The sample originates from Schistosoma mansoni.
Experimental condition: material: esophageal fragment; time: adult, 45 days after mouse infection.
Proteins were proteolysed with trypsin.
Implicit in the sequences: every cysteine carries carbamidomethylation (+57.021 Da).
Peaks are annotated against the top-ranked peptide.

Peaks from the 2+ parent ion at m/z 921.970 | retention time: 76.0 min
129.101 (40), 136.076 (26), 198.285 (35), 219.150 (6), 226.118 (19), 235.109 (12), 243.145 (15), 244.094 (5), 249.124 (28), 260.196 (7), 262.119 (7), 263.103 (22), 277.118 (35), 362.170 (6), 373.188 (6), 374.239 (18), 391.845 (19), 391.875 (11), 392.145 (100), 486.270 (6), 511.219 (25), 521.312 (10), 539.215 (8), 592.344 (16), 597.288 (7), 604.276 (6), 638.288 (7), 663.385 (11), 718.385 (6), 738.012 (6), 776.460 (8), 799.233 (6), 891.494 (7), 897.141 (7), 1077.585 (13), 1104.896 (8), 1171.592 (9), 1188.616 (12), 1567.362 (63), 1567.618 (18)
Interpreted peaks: 235.109 internal DF-CO; 243.145 internal NK; 249.124 a2; 260.196 y2; 262.119 internal FN; 263.103 internal DF; 277.118 b2; 362.170 internal DFV; 374.239 y3; 392.145 b3; 511.219 a4; 521.312 y4; 539.215 b4; 592.344 y5; 638.288 b5; 663.385 y6; 776.460 y7; 891.494 y8; 1077.585 y10; 1188.616 y11-NH3
Putative peptide: FEDFVQSVDIAAFNKL
ID confidence: 99%
Mods: none
Monoisotopic mass: 1841.9200 Da
Intensity explained: 54%
Backbone bonds with an ion: 12 of 15
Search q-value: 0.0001
Taxon: Schistosoma mansoni
Measured neutral mass: 1841.925 Da
Order taken from the database: F1-E2, S7-V8, K15-L16